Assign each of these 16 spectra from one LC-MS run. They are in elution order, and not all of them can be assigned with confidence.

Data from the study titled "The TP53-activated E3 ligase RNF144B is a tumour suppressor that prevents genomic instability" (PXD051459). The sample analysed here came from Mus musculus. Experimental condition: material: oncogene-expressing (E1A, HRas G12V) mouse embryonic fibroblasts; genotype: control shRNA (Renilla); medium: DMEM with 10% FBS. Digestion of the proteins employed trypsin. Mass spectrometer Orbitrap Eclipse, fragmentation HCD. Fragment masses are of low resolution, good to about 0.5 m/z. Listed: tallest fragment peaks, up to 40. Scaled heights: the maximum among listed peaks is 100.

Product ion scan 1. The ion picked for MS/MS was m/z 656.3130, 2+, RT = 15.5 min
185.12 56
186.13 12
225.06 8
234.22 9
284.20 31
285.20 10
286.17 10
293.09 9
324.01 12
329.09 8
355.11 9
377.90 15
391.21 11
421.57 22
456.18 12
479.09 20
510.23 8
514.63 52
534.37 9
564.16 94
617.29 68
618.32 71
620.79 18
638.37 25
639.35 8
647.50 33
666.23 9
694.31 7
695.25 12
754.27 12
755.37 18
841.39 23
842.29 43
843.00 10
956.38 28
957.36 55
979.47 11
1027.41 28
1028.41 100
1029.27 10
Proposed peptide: not identified

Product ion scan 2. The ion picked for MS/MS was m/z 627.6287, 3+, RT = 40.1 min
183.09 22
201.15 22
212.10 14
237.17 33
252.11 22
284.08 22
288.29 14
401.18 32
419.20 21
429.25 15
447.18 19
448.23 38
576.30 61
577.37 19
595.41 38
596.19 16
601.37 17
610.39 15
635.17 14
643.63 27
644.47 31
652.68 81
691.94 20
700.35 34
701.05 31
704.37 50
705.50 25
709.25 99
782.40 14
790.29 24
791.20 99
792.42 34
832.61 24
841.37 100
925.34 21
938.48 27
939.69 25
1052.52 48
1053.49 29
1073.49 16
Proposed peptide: EATYINHNFSQQC(cam)LR, 0.99
PTMs: carbamidomethylation on C13; Error: +0.4 ppm; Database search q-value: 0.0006; Species: Mus musculus
Explained peaks:
b2-H2O: 183.09
b2: 201.15
b3-H2O: 284.08
y2: 288.29
b4-H2O: 447.18
y3: 448.23
y4: 576.30
y4 iso1: 577.37
y9++: 595.41
b11-H2O++: 644.47
y10++: 652.68
y5: 704.37
y5 iso1: 705.50
y11++: 709.25
y12++: 790.29
y6: 791.20
y13++: 841.37
y7: 938.48
y8: 1052.52
y8 iso1: 1053.49
b9-NH3: 1073.49

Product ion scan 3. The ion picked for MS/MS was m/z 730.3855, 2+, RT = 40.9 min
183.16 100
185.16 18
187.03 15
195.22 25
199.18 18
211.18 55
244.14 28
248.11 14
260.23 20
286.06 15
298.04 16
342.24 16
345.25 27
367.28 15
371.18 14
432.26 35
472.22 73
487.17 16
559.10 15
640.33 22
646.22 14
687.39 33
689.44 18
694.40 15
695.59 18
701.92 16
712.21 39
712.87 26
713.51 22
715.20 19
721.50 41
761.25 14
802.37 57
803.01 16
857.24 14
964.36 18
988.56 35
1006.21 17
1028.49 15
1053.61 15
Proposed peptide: PLSSSSVLQESPTK, 0.99
PTMs: none; Error: -0.1 ppm; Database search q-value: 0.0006; Species: Mus musculus
Explained peaks:
a2: 183.16
b2: 211.18
y2: 248.11
y3: 345.25
b4-H2O: 367.28
y4: 432.26
b5: 472.22
b7-H2O: 640.33
y6: 689.44
prec-H2O++: 721.50
y7: 802.37
y9: 988.56
b10: 1028.49

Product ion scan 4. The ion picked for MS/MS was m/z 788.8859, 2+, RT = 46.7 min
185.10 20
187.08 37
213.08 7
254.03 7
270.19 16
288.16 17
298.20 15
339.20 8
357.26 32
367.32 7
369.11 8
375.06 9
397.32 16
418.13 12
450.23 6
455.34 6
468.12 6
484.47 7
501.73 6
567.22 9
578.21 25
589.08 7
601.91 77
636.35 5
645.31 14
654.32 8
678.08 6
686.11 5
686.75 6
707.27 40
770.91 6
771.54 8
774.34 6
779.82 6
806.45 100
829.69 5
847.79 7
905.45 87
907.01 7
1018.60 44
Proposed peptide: SVTSPSLVVEC(cam)GGER, 0.99
PTMs: carbamidomethylation on C11; Error: +0.6 ppm; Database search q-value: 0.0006; Species: Mus musculus
Explained peaks:
b2: 187.08
b3-H2O: 270.19
b3: 288.16
b4-H2O: 357.26
b4: 375.06
y4: 418.13
y5: 578.21
y11++: 601.91
y12-H2O++: 636.35
y12++: 645.31
b7-H2O: 654.32
y6: 707.27
b8: 771.54
prec-H2O++: 779.82
y7: 806.45
y8: 905.45
y9: 1018.60

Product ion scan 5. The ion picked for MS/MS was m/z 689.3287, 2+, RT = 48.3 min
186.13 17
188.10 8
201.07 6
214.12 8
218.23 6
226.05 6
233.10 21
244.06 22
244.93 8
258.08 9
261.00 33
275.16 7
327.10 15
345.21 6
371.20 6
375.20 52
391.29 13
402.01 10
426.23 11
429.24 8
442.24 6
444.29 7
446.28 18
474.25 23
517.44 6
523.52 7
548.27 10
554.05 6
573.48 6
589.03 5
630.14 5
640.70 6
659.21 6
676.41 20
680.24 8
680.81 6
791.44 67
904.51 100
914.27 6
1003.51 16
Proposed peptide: MENVIDQC(cam)LQK, 0.99
PTMs: carbamidomethylation on C8; Error: +0.0 ppm; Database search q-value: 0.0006; Species: Mus musculus
Explained peaks:
a2: 233.10
b2-NH3: 244.06
b2: 261.00
y2: 275.16
y3-NH3: 371.20
b3: 375.20
a4: 446.28
b4: 474.25
y4: 548.27
y5: 676.41
y6: 791.44
y7: 904.51
y8: 1003.51

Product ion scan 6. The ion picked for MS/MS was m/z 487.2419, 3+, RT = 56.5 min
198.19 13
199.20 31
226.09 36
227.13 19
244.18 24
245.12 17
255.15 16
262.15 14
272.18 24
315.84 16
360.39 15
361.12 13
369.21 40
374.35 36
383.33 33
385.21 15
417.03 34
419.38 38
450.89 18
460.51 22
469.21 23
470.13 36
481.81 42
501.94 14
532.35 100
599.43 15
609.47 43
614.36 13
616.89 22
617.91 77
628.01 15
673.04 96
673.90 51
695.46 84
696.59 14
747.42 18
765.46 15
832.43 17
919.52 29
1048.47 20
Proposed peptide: PQWESHYLFPR, 0.99
PTMs: none; Error: -0.4 ppm; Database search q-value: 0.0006; Species: Mus musculus
Explained peaks:
a2: 198.19
b2: 226.09
y2-NH3: 255.15
y2: 272.18
b6-H2O++: 374.35
b6++: 383.33
y6++: 417.03
y3: 419.38
y7++: 460.51
y4: 532.35
y9++: 617.91
y5: 695.46
y5 iso1: 696.59
b6: 765.46
y6: 832.43
y7: 919.52
y8: 1048.47

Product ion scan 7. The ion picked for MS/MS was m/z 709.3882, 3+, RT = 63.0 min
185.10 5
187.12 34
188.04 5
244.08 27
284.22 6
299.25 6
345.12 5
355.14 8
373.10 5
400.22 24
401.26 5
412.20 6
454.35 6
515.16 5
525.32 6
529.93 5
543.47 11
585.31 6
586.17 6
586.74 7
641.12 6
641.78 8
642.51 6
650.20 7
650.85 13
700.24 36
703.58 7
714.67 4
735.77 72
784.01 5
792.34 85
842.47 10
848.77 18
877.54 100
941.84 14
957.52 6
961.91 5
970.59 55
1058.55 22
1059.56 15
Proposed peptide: no confident match

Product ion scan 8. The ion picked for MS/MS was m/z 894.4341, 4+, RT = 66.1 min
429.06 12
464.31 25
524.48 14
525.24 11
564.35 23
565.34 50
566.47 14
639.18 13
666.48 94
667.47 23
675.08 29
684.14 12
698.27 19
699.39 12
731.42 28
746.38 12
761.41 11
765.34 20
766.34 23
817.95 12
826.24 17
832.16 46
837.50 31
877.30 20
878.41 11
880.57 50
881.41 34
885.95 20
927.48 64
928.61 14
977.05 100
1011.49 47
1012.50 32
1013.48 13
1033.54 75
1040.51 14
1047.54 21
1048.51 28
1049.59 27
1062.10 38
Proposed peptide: TERPVN(deam)SAALSPNYDHVVLGGGQEAMDVTTTSTR, 0.35 / anything else, 0.65
Explained peaks:
b8++: 429.06
y4: 464.31
b11++: 564.35
y5: 565.34
y5 iso1: 566.47
y6: 666.48
y6 iso1: 667.47
b6: 698.27
b22+++ or y21+++: 746.38
y7: 765.34
b24+++: 832.16
y8: 880.57
y8 iso1: 881.41
b9: 927.48
b9 iso1: 928.61
y9: 1011.49
y9 iso1: 1012.50
b10: 1040.51

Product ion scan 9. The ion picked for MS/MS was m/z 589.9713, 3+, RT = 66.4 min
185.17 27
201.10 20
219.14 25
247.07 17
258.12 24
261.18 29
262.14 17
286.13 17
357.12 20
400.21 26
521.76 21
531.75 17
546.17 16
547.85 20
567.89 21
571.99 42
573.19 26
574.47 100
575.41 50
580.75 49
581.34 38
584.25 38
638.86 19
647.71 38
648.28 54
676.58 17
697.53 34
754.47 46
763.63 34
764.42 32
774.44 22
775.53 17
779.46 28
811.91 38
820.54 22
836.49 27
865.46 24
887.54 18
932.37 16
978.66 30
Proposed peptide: STWVFPTLGIMHHNK, 0.90
PTMs: none; Error: -0.3 ppm; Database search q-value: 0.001; Species: Mus musculus
Explained peaks:
y2: 261.18
b3-H2O: 357.12
y10++: 574.47
prec-H2O+++: 584.25
y11-H2O++: 638.86
y11++: 647.71
y12++: 697.53
b13++: 754.47
y6: 779.46
y7: 836.49
b8 or y8-NH3: 932.37

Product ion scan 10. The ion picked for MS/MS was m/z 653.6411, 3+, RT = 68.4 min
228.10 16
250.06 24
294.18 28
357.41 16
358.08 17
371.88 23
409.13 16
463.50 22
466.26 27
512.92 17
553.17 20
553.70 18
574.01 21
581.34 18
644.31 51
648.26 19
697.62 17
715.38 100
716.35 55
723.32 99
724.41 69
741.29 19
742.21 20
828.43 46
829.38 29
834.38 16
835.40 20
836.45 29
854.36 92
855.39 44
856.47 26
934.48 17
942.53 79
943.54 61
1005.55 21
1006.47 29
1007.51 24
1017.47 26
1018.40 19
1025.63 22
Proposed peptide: RLNMEAINYMAADGDFK, 0.99
PTMs: none; Error: -0.6 ppm; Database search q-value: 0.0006; Species: Mus musculus
Explained peaks:
y2: 294.18
b6++: 358.08
y3: 409.13
y4: 466.26
b9++: 553.17
y5: 581.34
b5: 644.31
b6: 715.38
b6 iso1: 716.35
y7: 723.32
b7: 828.43
b7 iso1: 829.38
y15-H2O++ or y8-H2O: 836.45
y8: 854.36
y8 iso1: 855.39
b8: 942.53
y9: 1017.47
y9 iso1: 1018.40

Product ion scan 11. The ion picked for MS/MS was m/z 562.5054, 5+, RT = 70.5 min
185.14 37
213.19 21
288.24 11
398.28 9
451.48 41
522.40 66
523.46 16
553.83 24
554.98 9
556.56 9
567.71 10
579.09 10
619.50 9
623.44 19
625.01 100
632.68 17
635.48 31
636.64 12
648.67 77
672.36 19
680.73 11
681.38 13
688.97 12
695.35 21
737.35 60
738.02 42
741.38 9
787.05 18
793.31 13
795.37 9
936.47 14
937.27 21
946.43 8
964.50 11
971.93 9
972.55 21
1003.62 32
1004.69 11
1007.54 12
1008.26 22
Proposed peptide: PIHTIILNPHVHLVGDDAAC(cam)IAYIR, 0.90
PTMs: carbamidomethylation on C20; Error: +0.0 ppm; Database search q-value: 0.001; Species: Mus musculus
Explained peaks:
y2: 288.24
y6++: 398.28
y3: 451.48
y4: 522.40
y4 iso1: 523.46
b17+++: 625.01
y5: 635.48
y5 iso1: 636.64
b18+++: 648.67
b19+++: 672.36
b14++: 793.31
y6: 795.37
b17++: 936.47
b19++: 1007.54

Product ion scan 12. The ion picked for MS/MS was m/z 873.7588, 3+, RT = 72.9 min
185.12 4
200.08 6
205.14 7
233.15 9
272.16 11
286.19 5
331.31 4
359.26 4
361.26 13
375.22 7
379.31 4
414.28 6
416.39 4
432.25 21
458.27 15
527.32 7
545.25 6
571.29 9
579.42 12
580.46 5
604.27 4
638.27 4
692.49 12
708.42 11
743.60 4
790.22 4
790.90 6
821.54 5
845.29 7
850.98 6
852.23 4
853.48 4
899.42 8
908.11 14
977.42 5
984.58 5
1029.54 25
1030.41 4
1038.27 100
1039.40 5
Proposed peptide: TMQALPYNTQGNSNN(deam)YLHLSVPR, 0.35 / TMQALPYNTQGN(deam)SNNYLHLSVPR, 0.25 / TMQALPYNTQGNSN(deam)NYLHLSVPR, 0.25 / TMQALPYN(deam)TQGNSNNYLHLSVPR, 0.05
Species: Bos taurus
Explained peaks for the leading candidate:
a2: 205.14
b2: 233.15
y2: 272.16
y5++: 286.19
b3: 361.26
b4: 432.25
y4: 458.27
b5-H2O: 527.32
b5: 545.25
y5: 571.29
y18+++: 692.49
y6: 708.42
y7: 821.54
y15++: 850.98
y16++: 908.11
y8: 984.58
y18++: 1038.27

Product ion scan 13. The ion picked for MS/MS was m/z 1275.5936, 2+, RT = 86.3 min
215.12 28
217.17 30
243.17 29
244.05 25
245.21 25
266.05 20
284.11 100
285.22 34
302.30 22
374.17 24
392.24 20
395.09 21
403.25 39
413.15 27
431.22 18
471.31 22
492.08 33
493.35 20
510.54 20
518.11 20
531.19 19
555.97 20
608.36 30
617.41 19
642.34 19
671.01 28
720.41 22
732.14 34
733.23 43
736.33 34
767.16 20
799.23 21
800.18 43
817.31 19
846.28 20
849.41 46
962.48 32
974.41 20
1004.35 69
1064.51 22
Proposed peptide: LSTLEPFEDQDLPTNELDESEK via the M+1 peak, 0.70 / anything else, 0.30
Explained peaks:
b3-H2O: 284.11
b3: 302.30
y4: 492.08
y6: 720.41
y7: 849.41
y9: 1064.51

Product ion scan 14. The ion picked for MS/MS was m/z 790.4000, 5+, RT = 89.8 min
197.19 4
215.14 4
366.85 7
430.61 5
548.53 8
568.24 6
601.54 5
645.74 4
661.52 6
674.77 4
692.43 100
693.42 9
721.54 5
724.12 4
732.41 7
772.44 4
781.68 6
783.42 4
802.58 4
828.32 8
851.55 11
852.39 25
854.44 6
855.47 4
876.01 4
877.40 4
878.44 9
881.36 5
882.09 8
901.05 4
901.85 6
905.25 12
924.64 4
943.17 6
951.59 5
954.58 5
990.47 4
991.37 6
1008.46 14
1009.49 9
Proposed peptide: ELTGSEDYLLLAC(cam)DGFFDVVPHHEVTGLVHGHLLR via the M+2 peak, 0.90
PTMs: carbamidomethylation on C13; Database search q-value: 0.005; Species: Mus musculus
Explained peaks:
a2: 215.14
y11++: 601.54
y15++: 851.55
b8-H2O: 877.40
b8-NH3: 878.44
y16++: 901.05
y24+++: 905.25
b9-H2O: 990.47
b9: 1008.46
b9 iso1: 1009.49

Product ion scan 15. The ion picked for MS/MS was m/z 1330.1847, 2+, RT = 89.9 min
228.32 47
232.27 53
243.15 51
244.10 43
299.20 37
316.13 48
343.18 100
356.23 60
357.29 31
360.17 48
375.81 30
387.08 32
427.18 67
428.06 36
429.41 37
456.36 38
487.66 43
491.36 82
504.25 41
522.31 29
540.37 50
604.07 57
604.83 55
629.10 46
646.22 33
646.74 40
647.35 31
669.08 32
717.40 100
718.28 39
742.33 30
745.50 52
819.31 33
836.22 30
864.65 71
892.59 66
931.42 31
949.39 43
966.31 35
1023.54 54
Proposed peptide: VQDLFC(cam)SVGLNVNNPHFLIMQGR via the M+1 peak, 0.80 / anything else, 0.20
Explained peaks:
b2: 228.32
y2: 232.27
b3: 343.18
y3: 360.17
b4: 456.36
y4: 491.36
y6: 717.40
y6 iso1: 718.28
y7: 864.65
b8-H2O: 931.42
b8: 949.39

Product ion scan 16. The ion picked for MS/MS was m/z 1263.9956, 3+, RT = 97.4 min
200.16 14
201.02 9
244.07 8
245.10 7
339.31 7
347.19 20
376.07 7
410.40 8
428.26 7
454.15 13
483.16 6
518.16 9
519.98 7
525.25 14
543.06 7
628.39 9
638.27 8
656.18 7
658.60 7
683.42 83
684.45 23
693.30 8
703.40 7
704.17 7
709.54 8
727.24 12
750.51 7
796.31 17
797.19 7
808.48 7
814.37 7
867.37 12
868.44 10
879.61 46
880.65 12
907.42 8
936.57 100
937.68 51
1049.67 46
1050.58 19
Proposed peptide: EVQDALASAPAAPALTVSC(cam)PTFGDWALLGPVPGLQLR via the M+1 peak, 0.90
PTMs: carbamidomethylation on C19; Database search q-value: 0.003; Species: Mus musculus
Explained peaks:
b4-H2O: 454.15
b5-H2O: 525.25
a6: 628.39
b6-H2O: 638.27
y6: 683.42
y6 iso1: 684.45
b15++: 703.40
b7: 727.24
b8-H2O or y15++: 796.31
b8: 814.37
b9-H2O: 867.37
y8: 879.61
y8 iso1: 880.65
y9: 936.57
y9 iso1: 937.68
y10: 1049.67
y10 iso1: 1050.58